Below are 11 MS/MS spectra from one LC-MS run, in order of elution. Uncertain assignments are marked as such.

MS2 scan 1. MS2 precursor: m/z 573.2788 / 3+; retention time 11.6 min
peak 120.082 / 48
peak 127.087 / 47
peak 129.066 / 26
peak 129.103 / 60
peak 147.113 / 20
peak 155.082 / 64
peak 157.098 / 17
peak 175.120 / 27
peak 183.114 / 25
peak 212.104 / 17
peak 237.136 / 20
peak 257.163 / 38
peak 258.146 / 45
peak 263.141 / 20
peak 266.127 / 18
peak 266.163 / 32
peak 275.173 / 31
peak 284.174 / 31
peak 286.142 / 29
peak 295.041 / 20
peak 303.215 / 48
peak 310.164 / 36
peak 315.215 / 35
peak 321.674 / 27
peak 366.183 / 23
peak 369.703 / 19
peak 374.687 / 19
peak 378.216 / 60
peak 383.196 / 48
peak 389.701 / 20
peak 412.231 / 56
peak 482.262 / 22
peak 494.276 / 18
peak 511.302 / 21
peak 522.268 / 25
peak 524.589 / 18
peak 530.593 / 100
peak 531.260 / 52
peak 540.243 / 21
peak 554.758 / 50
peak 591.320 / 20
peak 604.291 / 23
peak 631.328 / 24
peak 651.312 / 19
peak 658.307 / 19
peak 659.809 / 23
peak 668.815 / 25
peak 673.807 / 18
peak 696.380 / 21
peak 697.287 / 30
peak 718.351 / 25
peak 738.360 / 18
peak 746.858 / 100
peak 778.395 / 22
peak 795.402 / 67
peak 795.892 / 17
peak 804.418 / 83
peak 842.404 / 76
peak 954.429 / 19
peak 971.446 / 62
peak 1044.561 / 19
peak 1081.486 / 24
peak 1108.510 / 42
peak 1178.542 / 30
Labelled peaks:
- 147.11: y(1)+ +K
- 275.17: y(2)+ +Q
- 412.23: y(3)+ +H
- 511.30: y(4)+ +V
- 842.40: y(7)+ +SDE
- 971.45: y(8)+ +E
- 1108.51: y(9)+ +H
- 554.76: y(9)++
- 604.29: y(10)++ +V
- 668.82: y(11)++ +E
- 718.35: y(12)++ +V
- 746.86: y(13)++ +G
- 530.59: y(14)+++ +P
- 129.07: b(2)+ +AG
- 129.10: y(1)-H2O+
- 257.16: y(2)-H2O+
- 258.15: y(2)-NH3+
- 494.28: y(4)-NH3+
- 954.43: y(8)-NH3+
- 659.81: y(11)-H2O++
- 212.10: internal GPG
- 286.14: internal GVE
- 383.20: internal PGVE
- 482.26: internal PGVEV
Top candidate: AGPGVEVHESDEVHQK [0.99]
PTMs: none | Elemental formula: C72H112N22O27 | Precursor error: +4.6 ppm | Share of listed intensity explained: 45%

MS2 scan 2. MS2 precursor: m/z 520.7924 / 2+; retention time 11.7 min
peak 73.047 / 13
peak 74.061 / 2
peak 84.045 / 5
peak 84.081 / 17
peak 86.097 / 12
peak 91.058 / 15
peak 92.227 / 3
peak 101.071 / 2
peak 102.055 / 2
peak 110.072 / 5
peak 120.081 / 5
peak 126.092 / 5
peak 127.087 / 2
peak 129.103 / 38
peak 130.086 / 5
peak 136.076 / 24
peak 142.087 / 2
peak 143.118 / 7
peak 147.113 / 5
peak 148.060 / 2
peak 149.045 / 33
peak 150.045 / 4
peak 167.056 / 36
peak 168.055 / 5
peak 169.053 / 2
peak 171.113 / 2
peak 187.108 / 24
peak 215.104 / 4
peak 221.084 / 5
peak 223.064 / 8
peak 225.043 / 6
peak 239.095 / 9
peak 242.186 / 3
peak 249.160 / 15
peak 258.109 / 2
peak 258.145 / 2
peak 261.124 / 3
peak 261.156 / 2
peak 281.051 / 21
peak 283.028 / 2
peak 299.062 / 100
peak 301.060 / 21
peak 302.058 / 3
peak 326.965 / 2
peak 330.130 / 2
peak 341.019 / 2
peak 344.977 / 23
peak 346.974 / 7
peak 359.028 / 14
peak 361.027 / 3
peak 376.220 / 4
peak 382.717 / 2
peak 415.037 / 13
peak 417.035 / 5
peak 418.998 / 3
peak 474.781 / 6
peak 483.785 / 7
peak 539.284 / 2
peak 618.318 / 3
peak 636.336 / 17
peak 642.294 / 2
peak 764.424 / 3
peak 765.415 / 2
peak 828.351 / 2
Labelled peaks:
- 147.11: y(1)+ +K
- 376.22: y(3)+ +TQ
- 539.28: y(4)+ +Y
- 636.34: y(5)+ +P
- 764.42: y(6)+ +K
- 382.72: y(6)++
- 129.10: y(1)-H2O+
- 130.09: y(1)-NH3+
- 258.15: y(2)-NH3+
- 249.16: a(2)+
- 74.06: Imm-T
- 84.05: Imm-Q-NH3
- 84.08: Imm-K-NH3
- 86.10: Imm-L/I
- 101.07: Imm-Q
- 136.08: Imm-Y
Top candidate: YLKPYTQK [0.85]
PTMs: none | Elemental formula: C50H77N11O13 | Precursor error: +0.0 ppm | Share of listed intensity explained: 26%

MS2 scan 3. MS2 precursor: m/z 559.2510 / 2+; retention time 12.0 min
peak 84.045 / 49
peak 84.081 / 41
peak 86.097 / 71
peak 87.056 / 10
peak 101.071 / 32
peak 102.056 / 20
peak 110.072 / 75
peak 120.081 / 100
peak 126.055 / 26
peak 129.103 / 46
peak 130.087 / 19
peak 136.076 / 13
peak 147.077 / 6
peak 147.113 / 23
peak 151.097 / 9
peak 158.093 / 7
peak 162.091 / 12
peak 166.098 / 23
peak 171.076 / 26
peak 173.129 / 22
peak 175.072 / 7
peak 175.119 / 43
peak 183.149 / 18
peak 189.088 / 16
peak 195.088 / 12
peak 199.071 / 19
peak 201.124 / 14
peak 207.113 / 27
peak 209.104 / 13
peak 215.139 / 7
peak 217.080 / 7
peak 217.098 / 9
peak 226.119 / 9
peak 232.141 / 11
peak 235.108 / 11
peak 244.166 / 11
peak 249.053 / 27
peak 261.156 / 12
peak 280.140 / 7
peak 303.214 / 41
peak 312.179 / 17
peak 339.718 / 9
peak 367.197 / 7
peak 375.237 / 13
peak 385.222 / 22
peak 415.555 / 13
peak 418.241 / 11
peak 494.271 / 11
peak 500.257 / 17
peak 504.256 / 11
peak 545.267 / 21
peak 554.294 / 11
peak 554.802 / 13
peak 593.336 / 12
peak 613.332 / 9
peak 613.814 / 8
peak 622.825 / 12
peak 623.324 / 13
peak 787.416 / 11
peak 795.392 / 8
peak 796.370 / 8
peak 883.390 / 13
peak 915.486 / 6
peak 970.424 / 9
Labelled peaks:
- 147.11: y(1)+ +K
- 367.20: y(3)+ +GY
- 504.26: y(4)+ +H
- 796.37: y(6)+ +YE
- 883.39: y(7)+ +S
- 970.42: y(8)+ +S
- 235.11: b(2)+ +FS
- 129.10: y(1)-H2O+
- 130.09: y(1)-NH3+
- 217.10: b(2)-H2O+
- 207.11: a(2)+
- 84.05: Imm-E-H2O
- 84.08: Imm-K-NH3
- 102.06: Imm-E
- 110.07: Imm-H
- 120.08: Imm-F
- 136.08: Imm-Y
Top candidate: FSSYEHGYK [0.90]
PTMs: none | Elemental formula: C52H68N12O16 | Precursor error: -0.2 ppm | Share of listed intensity explained: 39%

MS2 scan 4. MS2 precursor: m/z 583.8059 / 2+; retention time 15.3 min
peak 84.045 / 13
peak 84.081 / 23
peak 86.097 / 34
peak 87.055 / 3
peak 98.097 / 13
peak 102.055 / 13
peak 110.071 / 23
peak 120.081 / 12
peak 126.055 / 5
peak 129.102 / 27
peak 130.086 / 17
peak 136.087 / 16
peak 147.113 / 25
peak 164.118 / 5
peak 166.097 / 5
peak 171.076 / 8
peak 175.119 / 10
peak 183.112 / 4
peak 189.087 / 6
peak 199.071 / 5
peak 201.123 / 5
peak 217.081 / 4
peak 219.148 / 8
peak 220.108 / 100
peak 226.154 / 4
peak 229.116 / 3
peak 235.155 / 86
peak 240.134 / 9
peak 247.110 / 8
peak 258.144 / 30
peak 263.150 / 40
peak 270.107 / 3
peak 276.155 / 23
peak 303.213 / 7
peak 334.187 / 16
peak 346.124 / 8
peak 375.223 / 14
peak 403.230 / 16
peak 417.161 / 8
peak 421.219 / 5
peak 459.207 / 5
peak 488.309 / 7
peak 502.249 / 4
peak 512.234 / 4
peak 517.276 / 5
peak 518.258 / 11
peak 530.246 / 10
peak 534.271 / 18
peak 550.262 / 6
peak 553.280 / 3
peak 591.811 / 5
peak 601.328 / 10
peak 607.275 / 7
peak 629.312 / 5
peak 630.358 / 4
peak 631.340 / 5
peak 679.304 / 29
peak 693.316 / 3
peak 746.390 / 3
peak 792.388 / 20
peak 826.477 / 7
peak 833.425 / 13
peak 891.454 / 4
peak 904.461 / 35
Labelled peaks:
- 147.11: y(1)+ +K
- 276.16: y(2)+ +E
- 375.22: y(3)+ +V
- 488.31: y(4)+ +L
- 746.39: y(6)+ +EE
- 833.43: y(7)+ +S
- 904.46: y(8)+ +A
- 263.15: b(2)+ +(+26)-VH
- 334.19: b(3)+ +A
- 421.22: b(4)+ +S
- 550.26: b(5)+ +E
- 679.30: b(6)+ +E
- 792.39: b(7)+ +L
- 891.45: b(8)+ +V
- 129.10: y(1)-H2O+
- 130.09: y(1)-NH3+
- 258.14: y(2)-H2O+
- 98.10: a(1)+
- 235.16: a(2)+
- 189.09: internal SE-CO
- 199.07: internal SE-H2O
- 201.12: internal VE-CO
- 217.08: internal SE
- 229.12: internal VE
- 346.12: internal SEE
- 417.16: internal ASEE
- 459.21: internal SEEL
- 84.05: Imm-E-H2O
- 84.08: Imm-K-NH3
- 86.10: Imm-L/I
- 102.06: Imm-E
- 110.07: Imm-H
Top candidate: (+26)-VHASEELVEK [0.70]

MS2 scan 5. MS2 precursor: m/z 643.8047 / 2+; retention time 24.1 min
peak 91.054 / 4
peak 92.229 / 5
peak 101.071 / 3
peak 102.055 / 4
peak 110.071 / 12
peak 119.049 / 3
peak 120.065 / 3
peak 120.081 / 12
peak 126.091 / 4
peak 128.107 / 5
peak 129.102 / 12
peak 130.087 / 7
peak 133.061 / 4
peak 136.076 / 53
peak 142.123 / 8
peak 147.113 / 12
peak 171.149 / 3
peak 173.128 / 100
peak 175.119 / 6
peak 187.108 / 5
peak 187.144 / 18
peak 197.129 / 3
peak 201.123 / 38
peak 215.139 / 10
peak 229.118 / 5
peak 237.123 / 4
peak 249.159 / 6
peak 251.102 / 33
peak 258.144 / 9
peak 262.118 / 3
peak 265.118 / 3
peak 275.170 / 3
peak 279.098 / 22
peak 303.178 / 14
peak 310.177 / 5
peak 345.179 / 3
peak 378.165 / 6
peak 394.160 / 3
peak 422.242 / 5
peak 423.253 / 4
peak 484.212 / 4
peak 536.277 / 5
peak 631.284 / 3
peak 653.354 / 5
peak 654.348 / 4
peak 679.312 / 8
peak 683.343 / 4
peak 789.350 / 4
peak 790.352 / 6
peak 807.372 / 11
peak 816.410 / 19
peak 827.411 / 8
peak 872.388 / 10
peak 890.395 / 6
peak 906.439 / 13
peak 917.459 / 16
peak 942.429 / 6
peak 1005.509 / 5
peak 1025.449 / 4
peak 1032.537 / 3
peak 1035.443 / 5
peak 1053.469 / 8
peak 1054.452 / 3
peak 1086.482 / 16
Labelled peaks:
- 147.11: y(1)+ +K
- 275.17: y(2)+ +Q
- 422.24: y(3)+ +F
- 536.28: y(4)+ +N
- 683.34: y(5)+ +F
- 827.41: y(7)+ +GS
- 942.43: y(8)+ +D
- 1086.48: y(10)+ +GS
- 201.12: b(2)+ +SI
- 258.14: b(3)+ +G
- 345.18: b(4)+ +S
- 129.10: y(1)-H2O+
- 130.09: y(1)-NH3+
- 173.13: a(2)+
- 101.07: Imm-Q
- 120.08: Imm-F
Top candidate: SIGSDGSFNFQK [0.99]
PTMs: none | Elemental formula: C56H83N15O20 | Precursor error: +0.8 ppm | Share of listed intensity explained: 38%

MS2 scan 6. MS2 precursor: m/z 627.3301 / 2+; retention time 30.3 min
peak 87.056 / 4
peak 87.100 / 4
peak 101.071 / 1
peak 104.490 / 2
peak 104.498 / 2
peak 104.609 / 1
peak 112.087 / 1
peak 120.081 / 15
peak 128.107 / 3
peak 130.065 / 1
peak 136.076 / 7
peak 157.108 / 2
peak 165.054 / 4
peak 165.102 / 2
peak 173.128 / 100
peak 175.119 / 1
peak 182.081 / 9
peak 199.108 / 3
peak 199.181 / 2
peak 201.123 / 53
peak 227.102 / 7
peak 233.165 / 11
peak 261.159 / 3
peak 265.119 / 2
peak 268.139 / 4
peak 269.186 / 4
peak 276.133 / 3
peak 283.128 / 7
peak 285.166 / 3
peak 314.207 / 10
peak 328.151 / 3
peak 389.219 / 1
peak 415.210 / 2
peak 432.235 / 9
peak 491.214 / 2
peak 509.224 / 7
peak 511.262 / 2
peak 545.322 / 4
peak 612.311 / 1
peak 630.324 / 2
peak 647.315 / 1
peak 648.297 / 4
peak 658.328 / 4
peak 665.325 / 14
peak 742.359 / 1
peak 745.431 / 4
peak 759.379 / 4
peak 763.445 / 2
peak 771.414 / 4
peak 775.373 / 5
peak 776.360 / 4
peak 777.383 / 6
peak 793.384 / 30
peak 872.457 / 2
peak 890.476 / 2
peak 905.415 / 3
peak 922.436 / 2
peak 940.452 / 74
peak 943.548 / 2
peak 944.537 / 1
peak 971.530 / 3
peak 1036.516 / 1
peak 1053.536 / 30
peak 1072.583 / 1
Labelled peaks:
- 182.08: y(1)+ +Y
- 283.13: y(2)+ +T
- 509.22: y(4)+ +PE
- 665.33: y(5)+ +R
- 793.38: y(6)+ +Q
- 940.45: y(7)+ +F
- 1053.54: y(8)+ +I
- 201.12: b(2)+ +SL
- 314.21: b(3)+ +I
- 745.43: b(6)+ +FQR
- 971.53: b(8)+ +PE
- 1072.58: b(9)+ +T
- 265.12: y(2)-H2O+
- 491.21: y(4)-H2O+
- 647.32: y(5)-H2O+
- 648.30: y(5)-NH3+
- 775.37: y(6)-H2O+
- 776.36: y(6)-NH3+
- 922.44: y(7)-H2O+
- 1036.52: y(8)-NH3+
- 173.13: a(2)+
- 199.11: internal PE-CO
- 227.10: internal PE
- 233.17: internal IF-CO
- 261.16: internal IF
- 276.13: internal FQ
- 285.17: internal QR
- 328.15: internal PET
- 389.22: internal IFQ
- 432.24: internal FQR
- 511.26: internal QRPE
- 545.32: internal IFQR
- 101.07: Imm-Q
- 112.09: Imm-R-NH3
- 120.08: Imm-F
- 136.08: Imm-Y
Top candidate: SLIFQRPETY [0.99]
PTMs: none | Elemental formula: C58H88N14O17 | Precursor error: +0.4 ppm | Share of listed intensity explained: 86%

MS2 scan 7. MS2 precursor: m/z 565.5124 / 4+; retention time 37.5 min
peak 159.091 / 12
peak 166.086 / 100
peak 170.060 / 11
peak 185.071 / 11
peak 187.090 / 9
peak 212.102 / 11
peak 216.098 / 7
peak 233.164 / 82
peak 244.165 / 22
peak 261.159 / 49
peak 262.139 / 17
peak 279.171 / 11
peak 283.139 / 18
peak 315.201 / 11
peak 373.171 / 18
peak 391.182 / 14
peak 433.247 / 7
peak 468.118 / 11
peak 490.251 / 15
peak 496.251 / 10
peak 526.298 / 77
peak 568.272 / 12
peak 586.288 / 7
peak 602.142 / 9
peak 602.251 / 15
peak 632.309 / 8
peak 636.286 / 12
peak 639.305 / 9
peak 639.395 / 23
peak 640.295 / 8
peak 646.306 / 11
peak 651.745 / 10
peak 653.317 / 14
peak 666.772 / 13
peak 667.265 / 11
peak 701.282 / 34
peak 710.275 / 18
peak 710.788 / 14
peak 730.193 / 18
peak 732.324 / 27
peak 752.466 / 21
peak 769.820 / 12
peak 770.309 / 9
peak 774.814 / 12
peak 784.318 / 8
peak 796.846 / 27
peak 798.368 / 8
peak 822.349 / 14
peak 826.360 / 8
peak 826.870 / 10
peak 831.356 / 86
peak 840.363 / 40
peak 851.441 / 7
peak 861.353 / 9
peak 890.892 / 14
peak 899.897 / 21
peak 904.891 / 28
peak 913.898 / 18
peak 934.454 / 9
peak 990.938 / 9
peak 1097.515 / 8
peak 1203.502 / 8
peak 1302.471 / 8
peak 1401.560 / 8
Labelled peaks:
- 166.09: y(1)+ +F
- 279.17: y(2)+ +L
- 433.25: y(4)+ +PG
- 261.16: b(2)+ +FI
- 934.45: b(8)+
- 1097.52: b(9)+ +Y
- 646.31: b(11)++ +GH
- 732.32: b(13)++ +GD
- 796.85: b(14)++ +E
- 840.36: b(15)++ +S
- 913.90: b(16)++ +F
- 990.94: b(18)++ +PG
- 586.29: b(5)-NH3+
- 831.36: b(15)-H2O++
- 904.89: b(16)-H2O++
- 233.16: a(2)+
Top candidate: FIVNEGHHYGHGDESFPGLF [0.99]
PTMs: none | Elemental formula: C105H139N27O30 | Precursor error: +1.1 ppm | Share of listed intensity explained: 44%

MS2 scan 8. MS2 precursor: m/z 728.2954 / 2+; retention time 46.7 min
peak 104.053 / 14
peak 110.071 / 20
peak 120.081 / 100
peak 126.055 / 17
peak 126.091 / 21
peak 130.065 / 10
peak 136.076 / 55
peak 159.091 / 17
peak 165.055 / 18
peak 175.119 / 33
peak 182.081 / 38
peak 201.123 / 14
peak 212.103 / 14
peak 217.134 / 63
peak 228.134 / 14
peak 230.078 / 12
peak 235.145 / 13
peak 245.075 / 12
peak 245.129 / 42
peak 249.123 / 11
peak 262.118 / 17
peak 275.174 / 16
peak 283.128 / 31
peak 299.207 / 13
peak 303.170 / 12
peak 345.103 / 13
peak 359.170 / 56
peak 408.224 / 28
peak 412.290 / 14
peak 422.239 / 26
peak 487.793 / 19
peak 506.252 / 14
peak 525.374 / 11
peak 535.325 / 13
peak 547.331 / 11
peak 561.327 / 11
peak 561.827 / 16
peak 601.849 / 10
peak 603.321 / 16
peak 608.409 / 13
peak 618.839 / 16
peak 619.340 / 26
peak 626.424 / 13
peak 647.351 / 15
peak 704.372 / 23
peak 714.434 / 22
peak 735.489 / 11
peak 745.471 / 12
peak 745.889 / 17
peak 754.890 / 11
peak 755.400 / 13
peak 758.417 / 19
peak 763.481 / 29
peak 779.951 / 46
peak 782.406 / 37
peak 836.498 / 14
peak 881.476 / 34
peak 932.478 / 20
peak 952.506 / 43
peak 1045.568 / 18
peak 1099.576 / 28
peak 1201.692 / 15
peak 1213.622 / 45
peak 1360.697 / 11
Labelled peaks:
- 182.08: y(1)+ +Y
- 283.13: y(2)+ +T
- 104.05: Imm-M
- 120.08: Imm-F
- 136.08: Imm-Y
Top candidate: MNFM(ox)EIDEFTY [0.35]

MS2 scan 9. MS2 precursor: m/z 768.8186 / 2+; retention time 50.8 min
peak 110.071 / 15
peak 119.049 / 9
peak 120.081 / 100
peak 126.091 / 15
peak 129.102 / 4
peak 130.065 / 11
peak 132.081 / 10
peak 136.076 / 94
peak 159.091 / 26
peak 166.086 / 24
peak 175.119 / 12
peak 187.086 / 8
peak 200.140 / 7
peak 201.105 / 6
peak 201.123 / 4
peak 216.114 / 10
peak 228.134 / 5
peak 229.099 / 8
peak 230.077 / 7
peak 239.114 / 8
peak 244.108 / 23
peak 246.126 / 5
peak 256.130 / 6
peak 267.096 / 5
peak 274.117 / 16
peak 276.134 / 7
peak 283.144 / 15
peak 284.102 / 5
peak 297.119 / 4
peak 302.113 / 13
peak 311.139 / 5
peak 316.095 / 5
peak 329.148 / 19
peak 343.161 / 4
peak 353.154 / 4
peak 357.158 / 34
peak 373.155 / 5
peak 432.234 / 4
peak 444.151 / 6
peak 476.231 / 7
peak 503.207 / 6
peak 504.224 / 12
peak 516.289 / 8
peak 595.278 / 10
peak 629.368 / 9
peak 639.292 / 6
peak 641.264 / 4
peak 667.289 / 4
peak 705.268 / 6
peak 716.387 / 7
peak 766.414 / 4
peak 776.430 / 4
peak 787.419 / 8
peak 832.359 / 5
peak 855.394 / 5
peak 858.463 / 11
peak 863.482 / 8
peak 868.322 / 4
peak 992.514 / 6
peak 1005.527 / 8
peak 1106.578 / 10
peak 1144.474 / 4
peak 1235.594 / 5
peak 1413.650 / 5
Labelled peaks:
- 166.09: y(1)+ +F
- 329.15: y(2)+ +Y
- 832.36: y(6)+
- 244.11: b(2)+ +GW
- 373.16: b(3)+ +E
- 705.27: b(6)+ +QGM(ox)
- 311.14: y(2)-H2O+
- 641.26: b(6)-CH4SO+
- 216.11: a(2)+
- 201.11: internal PM-CO
- 229.10: internal PM
- 276.13: internal QF
- 357.16: internal PMQ
- 504.22: internal PMQF
- 667.29: internal PMQFY
- 120.08: Imm-F
- 136.08: Imm-Y
- 159.09: Imm-W
Top candidate: GWEQGM(ox)PMQFYF [0.60]

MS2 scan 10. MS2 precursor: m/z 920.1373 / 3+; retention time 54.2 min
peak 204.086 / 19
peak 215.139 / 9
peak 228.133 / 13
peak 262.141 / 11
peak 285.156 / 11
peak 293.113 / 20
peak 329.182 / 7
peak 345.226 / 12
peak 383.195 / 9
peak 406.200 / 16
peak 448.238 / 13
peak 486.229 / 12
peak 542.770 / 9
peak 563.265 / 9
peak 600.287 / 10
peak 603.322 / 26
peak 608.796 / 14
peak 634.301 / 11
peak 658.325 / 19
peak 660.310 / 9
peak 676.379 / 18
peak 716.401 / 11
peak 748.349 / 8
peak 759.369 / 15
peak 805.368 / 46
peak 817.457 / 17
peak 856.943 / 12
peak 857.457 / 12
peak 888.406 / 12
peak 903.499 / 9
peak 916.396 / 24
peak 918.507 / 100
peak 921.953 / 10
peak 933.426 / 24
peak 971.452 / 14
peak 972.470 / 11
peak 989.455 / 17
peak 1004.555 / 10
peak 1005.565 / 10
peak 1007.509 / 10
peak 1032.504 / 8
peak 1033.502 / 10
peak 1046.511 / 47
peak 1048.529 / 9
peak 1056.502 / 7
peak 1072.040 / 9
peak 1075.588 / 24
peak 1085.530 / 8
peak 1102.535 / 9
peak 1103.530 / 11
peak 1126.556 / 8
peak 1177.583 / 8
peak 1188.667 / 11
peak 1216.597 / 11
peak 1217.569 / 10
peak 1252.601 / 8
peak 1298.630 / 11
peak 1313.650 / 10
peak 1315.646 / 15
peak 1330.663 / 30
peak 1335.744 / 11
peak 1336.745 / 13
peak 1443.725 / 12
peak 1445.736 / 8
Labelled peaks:
- 262.14: y(2)+ +DK
- 448.24: y(4)+ +SV
- 563.27: y(5)+ +D
- 634.30: y(6)+ +A
- 748.35: y(7)+ +N
- 805.37: y(8)+ +G
- 933.43: y(9)+ +Q
- 1046.51: y(10)+ +I
- 1330.66: y(13)+ +GNI
- 1443.73: y(14)+ +L
- 759.37: b(6)+
- 888.41: b(7)+ +E
- 989.46: b(8)+ +T
- 1102.54: b(9)+ +I
- 1216.60: b(10)+ +N
- 608.80: b(10)++
- 1315.65: b(11)+ +V
- 658.33: b(11)++
- 856.94: b(15)++
- 916.40: y(9)-NH3+
- 1313.65: y(13)-NH3+
- 971.45: b(8)-H2O+
- 486.23: b(8)-H2O++
- 1085.53: b(9)-NH3+
- 542.77: b(9)-H2O++
- 600.29: b(10)-NH3++
- 1298.63: b(11)-NH3+
- 215.14: internal TI
- 228.13: internal IN
- 285.16: internal LGN
- 329.18: internal TIN
- 1103.53: b(9)+ isotope
Top candidate: (+26)-NEKFDVETINVLGNIIQGNADSVDK [0.45]

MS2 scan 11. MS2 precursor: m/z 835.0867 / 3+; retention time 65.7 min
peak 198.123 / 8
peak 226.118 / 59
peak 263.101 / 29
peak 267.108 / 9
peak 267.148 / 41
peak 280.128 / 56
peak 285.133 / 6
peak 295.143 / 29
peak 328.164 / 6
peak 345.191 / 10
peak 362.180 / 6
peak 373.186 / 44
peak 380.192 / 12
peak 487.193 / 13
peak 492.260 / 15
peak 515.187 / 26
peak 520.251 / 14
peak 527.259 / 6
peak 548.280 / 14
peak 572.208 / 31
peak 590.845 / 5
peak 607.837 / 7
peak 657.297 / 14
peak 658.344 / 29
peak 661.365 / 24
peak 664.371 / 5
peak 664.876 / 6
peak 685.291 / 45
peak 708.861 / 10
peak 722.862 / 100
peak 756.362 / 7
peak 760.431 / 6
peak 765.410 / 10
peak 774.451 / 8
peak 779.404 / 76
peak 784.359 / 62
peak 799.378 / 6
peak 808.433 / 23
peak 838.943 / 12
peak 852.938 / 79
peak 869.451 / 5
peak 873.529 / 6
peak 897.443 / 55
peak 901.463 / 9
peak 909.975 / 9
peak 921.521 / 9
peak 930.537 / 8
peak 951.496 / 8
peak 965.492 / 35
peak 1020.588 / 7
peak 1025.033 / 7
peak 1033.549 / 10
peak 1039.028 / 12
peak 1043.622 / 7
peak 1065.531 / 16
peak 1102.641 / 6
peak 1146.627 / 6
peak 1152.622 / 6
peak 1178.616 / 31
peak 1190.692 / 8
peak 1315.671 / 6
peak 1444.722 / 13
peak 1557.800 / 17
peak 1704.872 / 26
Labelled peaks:
- 280.13: y(2)+ +FN
- 799.38: y(6)+
- 909.98: y(15)++
- 515.19: b(4)+
- 572.21: b(5)+ +G
- 685.29: b(6)+ +L
- 784.36: b(7)+ +V
- 897.44: b(8)+ +L
- 1065.53: b(10)+ +PA
- 1178.62: b(11)+ +I
- 1315.67: b(12)+ +H
- 658.34: b(12)++
- 1444.72: b(13)+ +E
- 722.86: b(13)++
- 1557.80: b(14)+ +I
- 779.40: b(14)++
- 1704.87: b(15)+ +F
- 852.94: b(15)++
- 901.46: b(16)++ +P
- 965.49: b(17)++ +Q
- 1039.03: b(18)++ +F
- 263.10: y(2)-NH3+
- 487.19: a(4)+
- 657.30: a(6)+
- 756.36: a(7)+
- 869.45: a(8)+
- 198.12: internal PQ-CO
- 226.12: internal PQ
- 267.11: internal HE
- 267.15: internal FF-CO
- 285.13: internal FH
- 295.14: internal FF
- 362.18: internal IHE-H2O
- 373.19: internal FPQ
- 380.19: internal IHE
- 520.25: internal FPQF
- 527.26: internal HEIF
- 548.28: internal PAIHE
- 661.37: internal PAIHEI
Top candidate: DDFHGLVLPAIHEIFPQFFFN [0.99]
PTMs: none | Elemental formula: C123H167N27O30 | Precursor error: +0.4 ppm | Share of listed intensity explained: 84%

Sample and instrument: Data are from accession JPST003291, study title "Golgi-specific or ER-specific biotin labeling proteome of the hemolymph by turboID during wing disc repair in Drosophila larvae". The biological source of the sample is Drosophila melanogaster. Experimental condition: material: larval hemolymph; genotype: fat body Mgat2-V5-TurboID (Golgi-targeted); treatment: wing disc ablation. Protease: trypsin. Instrument = Q Exactive; fragmentation = HCD.